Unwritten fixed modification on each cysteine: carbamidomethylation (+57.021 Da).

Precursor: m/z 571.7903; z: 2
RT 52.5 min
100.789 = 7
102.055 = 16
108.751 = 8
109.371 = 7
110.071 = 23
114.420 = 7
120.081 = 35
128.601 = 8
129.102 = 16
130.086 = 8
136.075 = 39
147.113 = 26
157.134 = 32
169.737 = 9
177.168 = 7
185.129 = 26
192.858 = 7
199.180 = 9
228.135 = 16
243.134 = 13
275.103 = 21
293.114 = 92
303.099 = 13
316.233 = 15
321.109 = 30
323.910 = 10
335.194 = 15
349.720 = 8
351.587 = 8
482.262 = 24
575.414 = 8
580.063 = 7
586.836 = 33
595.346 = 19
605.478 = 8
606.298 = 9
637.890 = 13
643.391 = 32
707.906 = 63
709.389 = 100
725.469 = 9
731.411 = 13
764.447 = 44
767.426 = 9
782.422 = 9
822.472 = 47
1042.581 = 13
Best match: [+42.0106]-DYINLFSTK (near certain)
PTMs: acetylation on the N-terminus | Calculated mass: 1141.5655 Da | Error: +0.4 ppm | Explained intensity: 48% | Protein: LIM domain-binding protein 3 (LDB3, O75112)
Assigned peaks: 709.389 (y6) | 293.114 (a2) | 822.472 (y7) | 136.075 (Imm-Y) | 120.081 (Imm-F) | 321.109 (b2) | 147.113 (y1) | 482.262 (y4) | 595.346 (y5) | 129.102 (y1-H2O) | 228.135 (internal-IN) | 335.194 (y3) | 303.099 (b2-H2O) | 130.086 (y1-NH3)

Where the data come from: Taxonomy: Homo sapiens. Proteins were cut into peptides with trypsin. Fragmentation mode: HCD.